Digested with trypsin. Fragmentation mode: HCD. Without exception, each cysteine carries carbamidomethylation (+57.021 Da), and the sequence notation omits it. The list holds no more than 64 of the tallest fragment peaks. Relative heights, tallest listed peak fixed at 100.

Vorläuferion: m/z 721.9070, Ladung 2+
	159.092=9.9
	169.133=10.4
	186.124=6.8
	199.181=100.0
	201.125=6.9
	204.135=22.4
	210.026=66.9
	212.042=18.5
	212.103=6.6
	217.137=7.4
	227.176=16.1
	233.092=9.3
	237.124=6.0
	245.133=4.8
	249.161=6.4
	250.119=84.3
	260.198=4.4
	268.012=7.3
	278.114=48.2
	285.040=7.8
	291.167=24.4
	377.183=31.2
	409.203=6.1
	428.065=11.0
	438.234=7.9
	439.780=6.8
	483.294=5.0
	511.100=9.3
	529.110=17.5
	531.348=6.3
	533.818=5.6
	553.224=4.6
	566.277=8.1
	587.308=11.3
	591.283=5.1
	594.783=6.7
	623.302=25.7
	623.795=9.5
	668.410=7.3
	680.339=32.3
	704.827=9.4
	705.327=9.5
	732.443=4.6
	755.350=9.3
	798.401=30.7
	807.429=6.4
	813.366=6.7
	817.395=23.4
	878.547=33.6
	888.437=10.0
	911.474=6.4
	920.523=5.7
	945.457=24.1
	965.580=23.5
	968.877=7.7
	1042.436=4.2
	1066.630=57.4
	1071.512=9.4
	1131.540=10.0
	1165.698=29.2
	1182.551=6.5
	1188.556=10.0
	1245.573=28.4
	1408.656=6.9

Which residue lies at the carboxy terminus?
That is lysine (K).

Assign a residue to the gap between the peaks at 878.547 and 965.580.
With a residue mass of 87.032, serine (S) matches the gap of 87.033.

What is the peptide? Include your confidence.
NYVTSPLHASLIK
Match confidence: secure, 99%

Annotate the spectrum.
250.12 a2
260.20 y2
278.11 b2
377.18 b3
439.78 y8++
483.29 y9++
531.35 y5
533.82 y10++
668.41 y6
878.55 y8
965.58 y9
1066.63 y10
1165.70 y11

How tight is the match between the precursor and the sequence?
The deviation from the calculated m/z of 721.9037 is +4.5 ppm.

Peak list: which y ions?
y2, y5, y6, y8, y9, y10 and y11.

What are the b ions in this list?
b2 and b3.